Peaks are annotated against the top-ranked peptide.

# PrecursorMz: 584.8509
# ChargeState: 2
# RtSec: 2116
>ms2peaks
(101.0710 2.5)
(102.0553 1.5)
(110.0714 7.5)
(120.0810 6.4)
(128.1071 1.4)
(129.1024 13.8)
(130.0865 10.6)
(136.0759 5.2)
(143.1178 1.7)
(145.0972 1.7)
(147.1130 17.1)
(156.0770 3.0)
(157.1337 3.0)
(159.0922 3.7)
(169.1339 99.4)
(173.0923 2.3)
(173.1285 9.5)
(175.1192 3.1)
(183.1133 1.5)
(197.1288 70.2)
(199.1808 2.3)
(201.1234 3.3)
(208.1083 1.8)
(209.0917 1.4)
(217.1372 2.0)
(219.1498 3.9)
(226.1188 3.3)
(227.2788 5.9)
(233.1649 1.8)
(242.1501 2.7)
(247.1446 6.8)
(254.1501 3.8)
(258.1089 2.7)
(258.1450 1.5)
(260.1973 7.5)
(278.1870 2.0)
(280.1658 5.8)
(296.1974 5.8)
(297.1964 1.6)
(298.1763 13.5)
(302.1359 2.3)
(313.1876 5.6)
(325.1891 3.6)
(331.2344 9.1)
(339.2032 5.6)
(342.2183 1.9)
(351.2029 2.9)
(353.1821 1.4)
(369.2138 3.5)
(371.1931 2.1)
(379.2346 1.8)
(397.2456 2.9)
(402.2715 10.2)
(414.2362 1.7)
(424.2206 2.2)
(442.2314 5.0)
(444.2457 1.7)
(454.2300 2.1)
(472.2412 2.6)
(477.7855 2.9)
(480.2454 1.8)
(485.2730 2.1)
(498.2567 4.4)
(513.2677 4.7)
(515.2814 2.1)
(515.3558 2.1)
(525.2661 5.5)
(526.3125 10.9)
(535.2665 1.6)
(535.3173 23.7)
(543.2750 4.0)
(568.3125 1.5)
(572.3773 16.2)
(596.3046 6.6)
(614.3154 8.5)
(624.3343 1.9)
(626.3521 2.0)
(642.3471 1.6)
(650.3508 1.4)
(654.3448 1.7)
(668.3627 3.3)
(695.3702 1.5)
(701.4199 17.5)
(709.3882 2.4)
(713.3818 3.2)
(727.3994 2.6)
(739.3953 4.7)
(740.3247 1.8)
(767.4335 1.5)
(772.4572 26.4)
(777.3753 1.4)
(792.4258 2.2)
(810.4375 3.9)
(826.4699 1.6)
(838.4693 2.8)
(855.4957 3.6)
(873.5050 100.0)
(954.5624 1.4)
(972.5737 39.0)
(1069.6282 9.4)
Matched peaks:
147.1130 y1 +K
260.1973 y2 +I
331.2344 y3 +A
402.2715 y4 +A
515.3558 y5 +L
572.3773 y6 +G
701.4199 y7 +E
772.4572 y8 +A
873.5050 y9 +T
972.5737 y10 +V
1069.6282 y11 +P
535.3173 y11++
197.1288 b2 +VP
296.1974 b3 +V
397.2456 b4 +T
654.3448 b7 +AEG
767.4335 b8 +L
838.4693 b9 +A
129.1024 y1-H2O
130.0865 y1-NH3
855.4957 y9-H2O
954.5624 y10-H2O
477.7855 y10-H2O++
526.3125 y11-H2O++
278.1870 b3-H2O
379.2346 b4-H2O
169.1339 a2
626.3521 a7
145.0972 int(TA-CO)
173.0923 int(TA)
173.1285 int(VT-CO)
183.1133 int(VT-H2O)
201.1234 int(VT)
242.1501 int(GLA)
258.1089 int(AEG)
280.1658 int(PVT-H2O)
298.1763 int(PVT)
302.1359 int(TAE)
313.1876 int(GLAA)
369.2138 int(PVTA)
371.1931 int(AEGL)
498.2567 int(PVTAE)
102.0553 imm(E)
Assignment: VPVTAEGLAAIK, high
Modified residues: none | Monoisotopic mass: 1167.6863 Da | Measured neutral mass: 1167.687 Da | Residues the ladder does not order: none

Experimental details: enzyme=trypsin. The peptide ions were fragmented by HCD.